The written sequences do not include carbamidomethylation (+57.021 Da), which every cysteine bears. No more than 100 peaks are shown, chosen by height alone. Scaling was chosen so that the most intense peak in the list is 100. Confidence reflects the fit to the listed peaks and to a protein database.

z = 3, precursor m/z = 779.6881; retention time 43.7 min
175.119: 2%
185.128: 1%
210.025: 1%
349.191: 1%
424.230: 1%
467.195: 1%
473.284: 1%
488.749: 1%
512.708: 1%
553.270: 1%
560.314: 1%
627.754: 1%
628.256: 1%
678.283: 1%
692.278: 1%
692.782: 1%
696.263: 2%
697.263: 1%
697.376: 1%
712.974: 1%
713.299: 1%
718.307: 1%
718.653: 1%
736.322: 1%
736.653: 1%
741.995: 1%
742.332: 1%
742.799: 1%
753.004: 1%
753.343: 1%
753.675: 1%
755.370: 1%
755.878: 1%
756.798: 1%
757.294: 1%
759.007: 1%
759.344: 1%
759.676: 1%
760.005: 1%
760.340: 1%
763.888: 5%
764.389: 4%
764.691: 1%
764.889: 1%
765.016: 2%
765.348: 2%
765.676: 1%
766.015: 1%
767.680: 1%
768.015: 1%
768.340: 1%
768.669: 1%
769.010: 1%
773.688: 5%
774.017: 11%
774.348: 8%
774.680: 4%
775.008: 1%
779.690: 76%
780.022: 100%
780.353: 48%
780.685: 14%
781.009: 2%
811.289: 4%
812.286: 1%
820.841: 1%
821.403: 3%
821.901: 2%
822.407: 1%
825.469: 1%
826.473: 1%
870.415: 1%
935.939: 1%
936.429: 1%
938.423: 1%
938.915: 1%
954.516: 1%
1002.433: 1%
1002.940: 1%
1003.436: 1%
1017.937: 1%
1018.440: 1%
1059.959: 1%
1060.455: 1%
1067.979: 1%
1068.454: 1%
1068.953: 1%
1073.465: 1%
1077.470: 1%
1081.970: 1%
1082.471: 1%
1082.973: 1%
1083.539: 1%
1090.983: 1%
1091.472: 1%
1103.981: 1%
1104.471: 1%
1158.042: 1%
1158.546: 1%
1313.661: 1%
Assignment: IAMENDDGRTEEEKHSAVQR + a sodium ion in place of a proton (+21.982 Da) (site open) [0.90]
Protein: Ataxin-2-like protein (Atxn2l, Q7TQH0); Protein positions: 311-330; Observed mass: 2336.042 Da
Marked peaks: 175.12 = y1 +R | 473.28 = y4 +AVQ | 560.31 = y5 +S | 697.38 = y6 +H | 349.19 = y6(2+) | 825.47 = y7 +K | 954.52 = y8 +E | 1083.54 = y9 +E | 1313.66 = y11 +TE | 763.89 = y13(2+) +GR | 821.40 = y14(2+) +D | 935.94 = y16(2+) +ND | 742.00 = y19(3+) +AME[Cation:Na] | 185.13 = b2 +IA | 467.20 = b4 +ME[Cation:Na] | 696.26 = b6 +ND | 811.29 = b7 +D | 512.71 = b9(2+) +GR | 627.75 = b11(2+) +TE | 692.28 = b12(2+) +E | 756.80 = b13(2+) +E | 820.84 = b14(2+) +K | 1017.94 = b18(2+) | 1081.97 = b19(2+) +Q | 755.37 = y13-17(2+) | 870.42 = y15-17(2+) | 1002.43 = y17-18(2+) | 1002.94 = y17-17(2+) | 1067.98 = y18-18(2+) | 1068.45 = y18-17(2+) | 1103.98 = y19-17(2+) | 1073.47 = b19-17(2+) | 773.69 = precursor-18(3+) | 774.02 = precursor-17(3+) | 779.69 = precursor(3+) | 424.23 = internal-KHSA | 628.26 = b11(2+) iso1 | 692.78 = b12(2+) iso1 | 697.26 = b6 iso1 | 742.33 = y19(3+) iso1 | 755.88 = y13-17(2+) iso1 | 757.29 = b13(2+) iso1 | 764.39 = y13(2+) iso1 | 764.89 = y13(2+) iso2 | 774.35 = precursor-17(3+) iso1 | 774.68 = precursor-17(3+) iso2 | 775.01 = precursor-17(3+) iso3 | 780.02 = precursor(3+) iso1 | 780.35 = precursor(3+) iso2 | 780.69 = precursor(3+) iso3 | 812.29 = b7 iso1 | 821.90 = y14(2+) iso1 | 822.41 = y14(2+) iso2 | 826.47 = y7 iso1 | 1003.44 = y17-17(2+) iso1 | 1018.44 = b18(2+) iso1 | 1068.95 = y18-17(2+) iso1 | 1082.47 = b19(2+) iso1 | 1082.97 = b19(2+) iso2

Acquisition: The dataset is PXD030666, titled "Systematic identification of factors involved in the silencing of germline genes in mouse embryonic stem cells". Sample source (organism): Mus musculus. Conditions of this sample: material: embryonic stem cells; genotype: Usp7 knockout; treatment: anti-USP7 immunoprecipitation; extract: USP7 immunoprecipitate. Digestion protease: trypsin. Tandem mass spectra were obtained on Q Exactive Plus.